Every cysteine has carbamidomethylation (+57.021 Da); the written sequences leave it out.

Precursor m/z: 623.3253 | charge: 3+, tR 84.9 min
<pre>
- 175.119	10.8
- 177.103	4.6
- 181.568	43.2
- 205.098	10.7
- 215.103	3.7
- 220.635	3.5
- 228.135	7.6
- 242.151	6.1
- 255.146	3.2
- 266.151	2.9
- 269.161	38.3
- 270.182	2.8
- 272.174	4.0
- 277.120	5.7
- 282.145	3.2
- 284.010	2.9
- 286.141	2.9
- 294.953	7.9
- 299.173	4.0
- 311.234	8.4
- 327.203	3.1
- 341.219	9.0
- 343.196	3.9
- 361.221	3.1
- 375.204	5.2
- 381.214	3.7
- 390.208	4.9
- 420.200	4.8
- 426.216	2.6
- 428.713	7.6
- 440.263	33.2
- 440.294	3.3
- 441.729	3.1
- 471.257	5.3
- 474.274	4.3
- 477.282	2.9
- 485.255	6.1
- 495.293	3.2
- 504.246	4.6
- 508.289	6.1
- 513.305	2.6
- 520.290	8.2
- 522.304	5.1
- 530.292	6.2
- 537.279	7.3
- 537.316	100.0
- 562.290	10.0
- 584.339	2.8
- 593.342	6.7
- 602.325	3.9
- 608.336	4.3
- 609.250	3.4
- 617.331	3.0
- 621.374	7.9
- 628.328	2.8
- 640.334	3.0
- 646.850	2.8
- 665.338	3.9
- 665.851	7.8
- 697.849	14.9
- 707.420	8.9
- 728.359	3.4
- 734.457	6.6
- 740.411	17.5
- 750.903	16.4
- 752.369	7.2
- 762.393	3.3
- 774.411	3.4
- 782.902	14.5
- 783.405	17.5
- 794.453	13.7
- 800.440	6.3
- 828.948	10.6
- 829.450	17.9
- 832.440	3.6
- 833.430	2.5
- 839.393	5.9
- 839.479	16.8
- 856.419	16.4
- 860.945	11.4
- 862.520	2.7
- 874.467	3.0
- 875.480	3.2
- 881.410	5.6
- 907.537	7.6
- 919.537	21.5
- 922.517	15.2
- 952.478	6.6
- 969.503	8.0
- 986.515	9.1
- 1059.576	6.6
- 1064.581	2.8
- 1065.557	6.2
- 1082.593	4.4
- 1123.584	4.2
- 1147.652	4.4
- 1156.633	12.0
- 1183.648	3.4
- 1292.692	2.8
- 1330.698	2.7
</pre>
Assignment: FGVK[Carbamyl]NGVHM[Oxidation]VFASFIR [0.90]
PTMs: carbamylation on K4 and oxidation on M9
Error: -1.2 ppm
Matched intensity: 27%
Source protein: Pyruvate kinase 1 (CDC19, P00549)
Residues: 201-216
Neutral mass: 1866.954 Da
Residues whose order the peaks leave open: K4-N5, G6-V7, S13-I15
Assignments: y1 175.119, a2 177.103, b2 205.098, b8^2 441.729, y4 522.304, y9-CH4SO^2 530.292, y9^2 562.290, y5 593.342, y11-CH4SO^2 608.336, y11^2 640.334, y6 740.411, y13-CH4SO^2 750.903, y13^2 782.902, y13^2+i 783.405, y14-CH4SO^2 800.440, y15-CH4SO^2 828.948, y15-CH4SO^2+i 829.450, y14^2 832.440, y7 839.479, y15^2 860.945, y8-CH4SO 922.517, y8 986.515, y9-CH4SO 1059.576

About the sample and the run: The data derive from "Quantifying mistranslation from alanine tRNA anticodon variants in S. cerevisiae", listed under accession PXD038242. Sample species: Saccharomyces cerevisiae. The proteins were cleaved with trypsin. Instrument: Orbitrap Eclipse (fragmentation by HCD).